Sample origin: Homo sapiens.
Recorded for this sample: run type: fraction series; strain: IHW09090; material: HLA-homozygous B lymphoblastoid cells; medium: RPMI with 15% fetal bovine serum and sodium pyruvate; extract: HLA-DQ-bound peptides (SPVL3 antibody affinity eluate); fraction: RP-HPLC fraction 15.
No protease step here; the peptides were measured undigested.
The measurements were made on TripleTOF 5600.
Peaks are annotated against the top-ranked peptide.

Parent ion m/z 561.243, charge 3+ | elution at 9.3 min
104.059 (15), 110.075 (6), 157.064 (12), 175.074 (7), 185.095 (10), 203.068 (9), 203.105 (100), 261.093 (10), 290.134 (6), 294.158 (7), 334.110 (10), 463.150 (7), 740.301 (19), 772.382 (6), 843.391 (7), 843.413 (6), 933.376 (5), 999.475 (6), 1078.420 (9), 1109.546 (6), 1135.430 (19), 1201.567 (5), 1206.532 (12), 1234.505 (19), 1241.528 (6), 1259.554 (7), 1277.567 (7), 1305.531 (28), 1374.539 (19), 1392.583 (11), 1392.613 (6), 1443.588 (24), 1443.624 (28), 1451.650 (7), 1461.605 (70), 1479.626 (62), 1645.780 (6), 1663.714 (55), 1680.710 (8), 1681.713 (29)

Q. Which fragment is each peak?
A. 203.105 y2; 1461.605 b15-H2O; 1479.626 b15; 1681.713 precursor; 1305.531 b13; 1234.505 b12; 740.301 b15++; 1374.539 b14-H2O; 1135.430 b11; 1206.532 a12; 1392.583 b14; 261.093 int ME; 185.095 y2-H2O; 334.110 b3; 1078.420 b10; 203.068 b2; 175.074 a2; 463.150 b4; 1277.567 a13; 294.158 int GHV; 290.134 y3; 1201.567 y13-H2O

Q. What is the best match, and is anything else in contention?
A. SDMEGQGHVHGVASSPS (prob. 99%)

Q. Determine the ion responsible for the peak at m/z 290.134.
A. m/z 290.134 represents y3, namely the last 3 residues (SPS), charge 1+.

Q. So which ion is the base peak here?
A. Ion y2 is the peak at m/z 203.105: the last 2 residues (PS), charge 1+.